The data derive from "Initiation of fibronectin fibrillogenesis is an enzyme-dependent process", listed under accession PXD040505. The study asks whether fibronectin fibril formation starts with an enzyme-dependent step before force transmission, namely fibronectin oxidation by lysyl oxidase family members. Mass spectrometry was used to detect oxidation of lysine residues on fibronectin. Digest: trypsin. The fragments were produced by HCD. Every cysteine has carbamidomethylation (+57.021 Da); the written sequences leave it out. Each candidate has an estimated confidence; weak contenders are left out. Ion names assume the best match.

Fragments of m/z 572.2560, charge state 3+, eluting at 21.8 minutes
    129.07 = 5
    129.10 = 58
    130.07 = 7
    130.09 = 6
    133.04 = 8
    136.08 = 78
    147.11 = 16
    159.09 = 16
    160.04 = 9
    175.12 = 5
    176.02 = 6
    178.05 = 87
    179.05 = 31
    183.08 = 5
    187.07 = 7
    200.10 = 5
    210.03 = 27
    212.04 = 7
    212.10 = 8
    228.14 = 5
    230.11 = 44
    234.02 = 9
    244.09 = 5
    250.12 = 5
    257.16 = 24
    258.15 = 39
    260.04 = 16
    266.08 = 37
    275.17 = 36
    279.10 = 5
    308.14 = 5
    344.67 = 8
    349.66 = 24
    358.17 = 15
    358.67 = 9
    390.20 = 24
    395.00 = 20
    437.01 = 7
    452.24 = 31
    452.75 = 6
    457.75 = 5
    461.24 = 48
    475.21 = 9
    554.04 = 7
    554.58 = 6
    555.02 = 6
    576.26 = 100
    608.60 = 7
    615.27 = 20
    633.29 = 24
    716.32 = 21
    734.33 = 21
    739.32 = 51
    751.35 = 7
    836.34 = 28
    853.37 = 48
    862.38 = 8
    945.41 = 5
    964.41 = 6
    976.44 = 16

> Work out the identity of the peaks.
y1 +K 147.11, y2 +Q 275.17, y3 +D 390.20, y4 +A 461.24, y5 +D 576.26, y6 +Y 739.32, y7 +N 853.37, b3 +KWC 475.21, b5 +GT 633.29, b6 +T 734.33, b7 +Q 862.38, b8 +N 976.44, y1-H2O 129.10, y1-NH3 130.09, y2-H2O 257.16, y2-NH3 258.15, y7-NH3 836.34, y8-NH3 964.41, b5-H2O 615.27, b5-H2O^2 308.14, b6-H2O 716.32, b6-H2O^2 358.67, int DA 187.07, int TQ-H2O 212.10, int TQ 230.11, int DQ 244.09, int YD 279.10, imm(C(cam)) 133.04, imm(Y) 136.08, imm(W) 159.09

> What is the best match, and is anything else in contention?
1. KWCGTTQNYDADQK (almost certain)